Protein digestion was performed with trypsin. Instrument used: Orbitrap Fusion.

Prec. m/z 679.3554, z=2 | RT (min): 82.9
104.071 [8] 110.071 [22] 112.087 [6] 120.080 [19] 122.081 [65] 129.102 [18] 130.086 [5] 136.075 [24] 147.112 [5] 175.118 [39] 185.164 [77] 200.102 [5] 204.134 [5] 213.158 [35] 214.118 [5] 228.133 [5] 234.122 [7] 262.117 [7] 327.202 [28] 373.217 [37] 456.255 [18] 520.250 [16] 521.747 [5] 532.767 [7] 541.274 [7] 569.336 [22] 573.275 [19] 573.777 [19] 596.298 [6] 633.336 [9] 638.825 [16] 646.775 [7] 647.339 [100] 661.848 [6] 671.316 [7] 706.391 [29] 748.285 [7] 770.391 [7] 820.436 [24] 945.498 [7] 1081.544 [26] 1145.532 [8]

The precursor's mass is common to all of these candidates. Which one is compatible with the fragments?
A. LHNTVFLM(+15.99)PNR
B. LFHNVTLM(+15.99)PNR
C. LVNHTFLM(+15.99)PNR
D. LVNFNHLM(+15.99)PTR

Answer: D

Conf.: near certain, 99%
Ion assignments: Imm-H (110.071) | Imm-R-NH3 (112.087) | Imm-F (120.080) | y1 (175.118) | a2 (185.164) | b2 (213.158) | internal-VN (214.118) | internal-NF-CO (234.122) | internal-NF (262.117) | b3 (327.202) | y3 (373.217) | b4-H2O (456.255) | y4 (520.250) | b9-H2O^2 (532.767) | y9-CH4SO^2 (541.274) | y5-CH4SO (569.336) | y9^2 (573.275) | y9^2+i (573.777) | y5 (633.336) | y6-CH4SO (706.391) | y6 (770.391) | b7-H2O (820.436) | y9-CH4SO (1081.544) | y9 (1145.532)